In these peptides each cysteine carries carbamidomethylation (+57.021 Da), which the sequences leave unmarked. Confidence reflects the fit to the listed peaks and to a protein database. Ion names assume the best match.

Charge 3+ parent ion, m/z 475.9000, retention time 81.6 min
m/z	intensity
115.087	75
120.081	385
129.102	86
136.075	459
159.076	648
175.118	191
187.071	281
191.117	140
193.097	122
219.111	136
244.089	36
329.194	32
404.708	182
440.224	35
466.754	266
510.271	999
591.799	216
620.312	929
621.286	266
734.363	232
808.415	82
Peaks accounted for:
120.081 → immonium F
136.075 → immonium Y
159.076 → a2
175.118 → y1
187.071 → b2
244.089 → b3
329.194 → y3
466.754 → y9^2
510.271 → y10^2
591.799 → y11^2
620.312 → y12^2
Match: DAGYSGSVGFRPGR 0.90
Mods: none
Monoisotopic mass: 1424.6797 Da
Precursor mass error: -1.1 ppm
Explained intensity: 77%
Bonds covered: 6 of 13
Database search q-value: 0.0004
From protein: Catalase-peroxidase (katG, Q88GQ0)
Location: 568-581
Protein's organism: Pseudomonas putida
Precursor neutral mass: 1424.678 Da
Order taken from the database: D1-A2, G6-R11, P12-G13

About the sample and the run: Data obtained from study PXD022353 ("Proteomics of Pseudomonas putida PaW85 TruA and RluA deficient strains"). Source organism: Pseudomonas putida KT2440. Proteins were subjected to digestion with trypsin. Instrument used: LTQ Orbitrap XL.